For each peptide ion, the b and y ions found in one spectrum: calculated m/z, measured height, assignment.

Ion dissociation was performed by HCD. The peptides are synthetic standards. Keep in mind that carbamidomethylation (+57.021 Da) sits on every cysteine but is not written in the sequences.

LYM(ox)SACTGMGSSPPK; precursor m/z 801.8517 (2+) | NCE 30
    147.113 | 75 <y1>
    244.166 | 167 <y2>
    277.155 | 260 <b2>
    341.218 | 999 <y3>
    424.190 | 257 <b3>
    428.250 | 186 <y4>
    511.222 | 80 <b4>
    511.226 | 80 <y10^2+>
    515.282 | 54 <y5>
    572.304 | 246 <y6>
    582.259 | 71 <b5>
    663.778 | 209 <y13^2+>
    703.344 | 103 <y7>
    745.310 | 133 <y14^2+>
    760.366 | 367 <y8>
    861.413 | 443 <y9>
    1021.444 | 791 <y10>
    1092.481 | 399 <y11>
    1179.513 | 882 <y12>
    1326.549 | 250 <y13>

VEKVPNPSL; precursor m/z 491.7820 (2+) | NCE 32
    132.102 | 111 <y1>
    219.134 | 159 <y2>
    229.118 | 440 <b2>
    277.171 | 19 <b5^2+>
    316.187 | 999 <y3>
    334.192 | 145 <b6^2+>
    357.213 | 290 <b3>
    382.719 | 184 <b7^2+>
    426.235 | 48 <b8^2+>
    430.230 | 66 <y4>
    456.282 | 829 <b4>
    527.282 | 609 <y5>
    553.334 | 104 <b5>
    626.351 | 87 <y6>
    667.377 | 730 <b6>
    754.446 | 421 <y7>
    851.462 | 33 <b8>
    883.488 | 231 <y8>

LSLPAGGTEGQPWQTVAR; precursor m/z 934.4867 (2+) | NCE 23
    175.119 | 29 <y1>
    201.123 | 9 <b2>
    246.156 | 44 <y2>
    314.207 | 4 <b3>
    345.224 | 17 <y3>
    411.260 | 7 <b4>
    446.272 | 43 <y4>
    482.297 | 25 <b5>
    539.319 | 13 <b6>
    574.331 | 24 <y5>
    596.340 | 10 <b7>
    693.842 | 10 <y13^2+>
    697.388 | 14 <b8>
    760.410 | 9 <y6>
    777.887 | 999 <y15^2+>
    826.430 | 29 <b9>
    834.429 | 190 <y16^2+>
    857.463 | 235 <y7>
    877.945 | 12 <y17^2+>
    883.452 | 7 <b10>
    985.521 | 18 <y8>
    1011.511 | 103 <b11>
    1042.543 | 62 <y9>
    1171.585 | 32 <y10>
    1272.633 | 20 <y11>
    1294.643 | 3 <b13>
    1329.655 | 26 <y12>
    1386.676 | 38 <y13>
    1422.701 | 8 <b14>
    1457.713 | 11 <y14>
    1554.766 | 30 <y15>
    1622.817 | 3 <b16>
    1693.854 | 7 <b17>

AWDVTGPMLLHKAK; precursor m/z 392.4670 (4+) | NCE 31
    147.113 | 359 <y1>
    218.150 | 195 <y2>
    242.156 | 67 <y4^2+>
    258.124 | 527 <b2>
    298.698 | 36 <y5^2+>
    313.193 | 477 <y8^3+>
    332.200 | 69 <y9^3+>
    346.245 | 277 <y3>
    355.240 | 80 <y6^2+>
    373.151 | 999 <b3>
    420.760 | 328 <y7^2+>
    469.286 | 548 <y8^2+>
    472.219 | 126 <b4>
    483.304 | 540 <y4>
    497.797 | 375 <y9^2+>
    548.321 | 113 <y10^2+>
    596.388 | 451 <y5>
    709.472 | 454 <y6>
    840.512 | 306 <y7>

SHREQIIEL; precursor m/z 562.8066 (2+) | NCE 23
    132.102 | 28 <y1>
    225.098 | 30 <b2>
    261.145 | 135 <y2>
    319.654 | 25 <b5^2+>
    374.229 | 61 <y3>
    376.196 | 211 <b6^2+>
    381.199 | 11 <b3>
    432.738 | 392 <b7^2+>
    487.313 | 11 <y4>
    497.259 | 999 <b8^2+>
    510.242 | 7 <b4>
    519.291 | 11 <y8^2+>
    638.300 | 50 <b5>
    744.414 | 4 <y6>
    751.385 | 228 <b6>
    864.469 | 443 <b7>
    900.515 | 46 <y7>
    993.511 | 66 <b8>

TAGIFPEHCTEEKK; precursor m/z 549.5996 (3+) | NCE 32
    147.113 | 122 <y1>
    173.092 | 492 <b2>
    230.114 | 225 <b3>
    275.208 | 152 <y2>
    343.198 | 27 <b4>
    404.250 | 50 <y3>
    466.219 | 114 <y7^2+>
    530.740 | 53 <y8^2+>
    533.293 | 20 <y4>
    579.266 | 999 <y9^2+>
    634.341 | 55 <y5>
    652.801 | 893 <y10^2+>
    709.343 | 45 <y11^2+>
    737.853 | 839 <y12^2+>
    773.372 | 209 <y13^2+>
    794.371 | 98 <y6>
    931.430 | 141 <y7>
    1060.473 | 67 <y8>
    1157.526 | 413 <y9>
    1304.594 | 24 <y10>

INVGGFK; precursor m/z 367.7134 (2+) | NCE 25
    147.113 | 88 <y1>
    228.134 | 468 <b2>
    254.150 | 9 <y5^2+>
    294.181 | 74 <y2>
    311.171 | 4 <y6^2+>
    327.203 | 27 <b3>
    351.203 | 97 <y3>
    384.224 | 2 <b4>
    408.224 | 554 <y4>
    441.246 | 1 <b5>
    507.293 | 731 <y5>
    621.336 | 999 <y6>

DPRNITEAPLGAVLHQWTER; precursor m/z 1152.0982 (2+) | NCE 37
    175.119 | 54 <y1>
    213.087 | 8 <b2>
    304.162 | 7 <y2>
    405.209 | 10 <y3>
    591.289 | 18 <y4>
    719.347 | 15 <y5>
    856.406 | 21 <y6>
    969.490 | 14 <y7>
    1046.058 | 12 <y18^2+>
    1068.558 | 7 <y8>
    1094.585 | 999 <y19^2+>
    1139.596 | 8 <y9>
    1196.617 | 13 <y10>
    1309.701 | 6 <y11>
    1406.754 | 59 <y12>
    1477.791 | 57 <y13>
    1606.834 | 13 <y14>
    1707.881 | 16 <y15>
    1820.965 | 11 <y16>
    1935.008 | 10 <y17>

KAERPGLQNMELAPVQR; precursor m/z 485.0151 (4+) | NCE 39
    175.119 | 964 <y1>
    200.139 | 58 <b2>
    250.153 | 263 <y4^2+>
    285.672 | 20 <y5^2+>
    303.178 | 192 <y2>
    329.182 | 31 <b3>
    342.214 | 24 <y6^2+>
    376.724 | 30 <b7^2+>
    402.246 | 257 <y3>
    440.754 | 157 <b8^2+>
    485.283 | 380 <b4>
    497.775 | 516 <b9^2+>
    499.299 | 999 <y4>
    529.277 | 29 <y9^2+>
    563.295 | 191 <b10^2+>
    570.336 | 211 <y5>
    627.817 | 162 <b11^2+>
    683.420 | 136 <y6>
    812.462 | 37 <y7>
    880.500 | 52 <b8>
    994.543 | 76 <b9>